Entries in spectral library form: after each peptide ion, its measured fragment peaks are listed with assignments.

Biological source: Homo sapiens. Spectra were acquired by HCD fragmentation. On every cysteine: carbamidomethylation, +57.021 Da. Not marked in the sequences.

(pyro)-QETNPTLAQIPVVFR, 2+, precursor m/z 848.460
'110.072': 9.04
'116.080': 3.72
'120.081': 13.62 = immonium F
'129.103': 5.45
'136.076': 8.13
'147.114': 6.45
'150.812': 4.17
'171.113': 7.37 = PT-28 internal
'175.119': 10.11 = y1
'198.089': 6.01 = TN-18 internal
'199.109': 5.00 = PT internal
'207.113': 6.13
'216.098': 7.66 = TN internal
'227.930': 5.71
'245.129': 6.15
'268.165': 5.77
'284.009': 8.46
'322.188': 11.63 = y2
'454.971': 9.97
'456.173': 23.96 = b4
'478.967': 7.38
'496.991': 20.97
'501.128': 13.56
'509.990': 12.72
'528.400': 7.51
'617.377': 100.00 = y5
'619.240': 13.49
'620.875': 13.22 = y11(2+)
'636.262': 61.43 = b6-18
'678.920': 11.31
'730.459': 28.30 = y6
'749.342': 12.99 = b7-18
'768.429': 29.54
'786.407': 8.50
'838.393': 9.22 = b8
'858.525': 46.09 = y7
'929.559': 82.62 = y8
'969.026': 8.22
'1042.638': 37.26 = y9
'1093.890': 9.11
'1112.044': 10.00
'1240.735': 26.00 = y11
Confidence: 99%

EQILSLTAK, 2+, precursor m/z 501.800
'129.066': 28.15
'129.102': 19.97 = y1-18
'130.086': 9.17 = y1-17
'131.117': 3.28
'133.085': 3.37
'136.075': 11.44
'147.076': 12.14
'147.113': 17.41 = y1
'149.044': 2.93
'167.055': 10.09
'173.129': 4.50
'175.118': 4.61
'193.097': 19.14
'195.077': 4.31
'197.129': 3.13
'199.181': 5.04
'200.139': 5.09 = y2-18
'201.123': 13.76 = y2-17
'212.102': 10.36
'218.150': 38.77 = y2
'223.070': 2.70
'240.098': 55.37 = b2-18
'241.081': 9.17 = b2-17
'242.149': 13.79 = QI internal
'251.102': 9.14
'258.109': 20.54 = b2
'281.052': 4.05
'284.160': 5.34
'296.196': 3.45
'299.061': 46.61
'302.170': 7.24 = y3-17
'308.160': 9.47
'319.197': 32.54 = y3
'325.186': 21.06
'344.977': 7.75
'346.176': 2.88
'353.181': 28.42 = b3-18
'355.197': 5.32
'359.027': 3.71
'362.242': 3.70
'371.191': 4.01 = b3
'392.716': 3.33
'400.253': 4.39
'415.037': 5.09
'428.266': 4.39 = y8-18(2+)
'432.282': 31.96 = y4
'459.260': 3.83
'468.281': 4.14
'499.250': 2.90
'506.240': 10.42
'519.314': 81.35 = y5
'594.312': 2.71
'614.386': 4.15 = y6-18
'630.381': 4.19
'632.398': 100.00 = y6
'634.394': 3.05
'635.278': 17.94
'659.318': 8.56
'734.345': 8.98
'745.481': 47.22 = y7
'772.403': 2.89
'784.427': 4.03
'856.514': 4.62 = y8-17
'916.551': 3.19
Confidence: 90%

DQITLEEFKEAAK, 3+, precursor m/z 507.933
'110.072': 5.57
'113.060': 3.37
'115.051': 2.97
'115.087': 3.39
'120.081': 15.96 = immonium F
'129.066': 2.95
'129.102': 25.13 = y1-18
'130.087': 7.99 = y1-17
'133.061': 42.93
'136.076': 6.82
'143.118': 2.95
'147.113': 6.71 = y1
'150.321': 3.21
'165.622': 2.91
'173.128': 4.51
'174.977': 3.78
'175.119': 4.52
'187.145': 31.31 = IT-28 internal
'197.129': 7.15 = IT-18 internal
'198.088': 3.23
'201.124': 7.70 = y2-17
'208.071': 3.63
'209.056': 6.92
'215.140': 25.06 = IT internal
'216.098': 4.98 = a2
'218.151': 5.23 = y2
'226.083': 23.02 = b2-18
'227.066': 15.19 = b2-17
'243.134': 6.24 = LE internal
'244.093': 85.66 = b2
'262.151': 8.89
'289.188': 6.24 = y3
'310.213': 6.71
'327.495': 3.49
'330.952': 31.79
'332.968': 5.75
'346.932': 44.21
'364.941': 35.50
'418.233': 5.02 = y4
'423.188': 4.62
'430.935': 34.15
'439.890': 4.46
'448.944': 100.00
'466.956': 7.53
'467.238': 17.16 = y8-18(2+)
'476.242': 8.01 = y8(2+)
'481.292': 22.38
'490.250': 7.06
'491.271': 5.09
'496.250': 6.11
'514.374': 7.03
'532.784': 32.60 = y9(2+)
'546.327': 8.55 = y5
'574.310': 5.12 = y10-18(2+)
'583.310': 77.66 = y10(2+)
'639.849': 54.07 = y11(2+)
'659.361': 5.14
'693.398': 8.55 = y6
'695.363': 9.59 = y12-17(2+)
'702.402': 5.62
'822.435': 22.57 = y7
'951.478': 36.75 = y8
'1064.553': 7.31 = y9
'1065.558': 8.52 = y9+i
Confidence: 99%

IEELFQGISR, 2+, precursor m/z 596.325
'120.082': 17.77 = immonium F
'134.995': 2.26
'139.391': 2.26
'175.023': 2.81
'175.122': 4.83 = y1
'215.141': 41.36 = a2
'224.241': 2.65
'231.534': 2.54
'240.098': 2.84
'243.137': 45.07 = b2
'256.976': 2.85
'257.027': 3.21
'259.094': 5.00 = EE internal
'262.154': 5.85 = y2
'264.584': 2.66
'288.207': 5.98
'293.297': 2.85
'326.175': 3.04
'355.074': 4.57
'356.074': 4.69
'357.071': 16.28
'372.179': 22.53 = b3
'382.154': 7.56
'420.995': 3.56
'421.326': 3.39
'432.260': 19.20 = y4
'553.751': 5.22
'558.872': 3.84
'560.317': 22.96 = y5
'567.751': 5.18
'582.263': 100.00
'582.350': 3.47
'634.255': 5.96
'707.389': 50.15 = y6
'718.371': 3.96
'820.469': 43.07 = y7
'949.520': 63.18 = y8
'1078.570': 20.98 = y9
Confidence: 99%